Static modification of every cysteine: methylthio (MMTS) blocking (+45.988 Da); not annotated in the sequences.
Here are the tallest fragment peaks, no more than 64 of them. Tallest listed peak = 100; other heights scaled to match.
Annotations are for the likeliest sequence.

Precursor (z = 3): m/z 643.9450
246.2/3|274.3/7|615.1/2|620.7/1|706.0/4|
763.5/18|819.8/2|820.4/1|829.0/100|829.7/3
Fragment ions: {"a2": 246.2, "b2": 274.3, "y15(3+)": 615.1, "y12(2+)": 706.0, "y13(2+)": 763.5, "y14(2+)": 829.0}
Top candidate: SWMDGLTLTDYVDHCK
Probability: 0.90
Elemental formula: C83H124N20O27S3
Calculated monoisotopic mass: 1928.8107 Da
Precursor mass error: +1.3 ppm
Matched intensity: 95%
Bond coverage: 4 of 15
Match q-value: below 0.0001
Taxon: Bemisia tabaci

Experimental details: The sample was obtained from Bemisia tabaci. Recorded for this sample: material: whole adult insects; medium: cotton seedlings. Protein digestion was performed with trypsin. Acquired on LTQ Orbitrap Velos. Fragments were measured at unit resolution, so match them within 0.5 m/z.